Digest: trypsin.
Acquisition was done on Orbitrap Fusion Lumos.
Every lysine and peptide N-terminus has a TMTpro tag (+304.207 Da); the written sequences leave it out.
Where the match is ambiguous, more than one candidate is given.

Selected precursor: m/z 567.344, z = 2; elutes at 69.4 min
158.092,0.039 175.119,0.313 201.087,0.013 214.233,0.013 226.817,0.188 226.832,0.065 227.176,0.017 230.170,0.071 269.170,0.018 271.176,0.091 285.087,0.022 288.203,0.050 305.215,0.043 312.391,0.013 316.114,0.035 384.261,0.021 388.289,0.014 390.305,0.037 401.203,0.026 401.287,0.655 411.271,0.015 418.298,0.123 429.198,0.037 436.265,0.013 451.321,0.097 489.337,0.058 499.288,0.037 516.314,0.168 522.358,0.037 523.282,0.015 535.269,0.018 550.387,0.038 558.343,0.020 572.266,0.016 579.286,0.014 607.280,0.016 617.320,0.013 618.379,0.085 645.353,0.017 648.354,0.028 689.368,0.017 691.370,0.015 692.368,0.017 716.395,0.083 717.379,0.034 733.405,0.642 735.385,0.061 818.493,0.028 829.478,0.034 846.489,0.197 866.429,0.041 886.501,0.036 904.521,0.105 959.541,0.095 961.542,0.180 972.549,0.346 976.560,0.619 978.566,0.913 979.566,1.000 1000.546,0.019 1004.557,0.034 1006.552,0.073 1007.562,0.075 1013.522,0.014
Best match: LAEDILR
How sure: confident
Close rivals: none
Modified residues: only the fixed ones
Share of listed intensity explained: 38%
Cleavages seen: 6 of 6
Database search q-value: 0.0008
Measured neutral mass: 1132.673 Da
Order not shown by the fragments: none
Ions assigned: 158.092 [y1-NH3], 175.119 [y1], 271.176 [y2-NH3], 288.203 [y2], 305.215 [tag ion], 316.114 [internal-AED], 384.261 [y3-NH3], 390.305 [a1], 401.287 [y3], 418.298 [b1], 429.198 [internal-AEDI], 489.337 [b2], 499.288 [y4-NH3], 516.314 [y4], 558.343 [parent-H2O(2+)], 618.379 [b3], 645.353 [y5], 716.395 [y6], 733.405 [b4], 818.493 [a5], 846.489 [b5]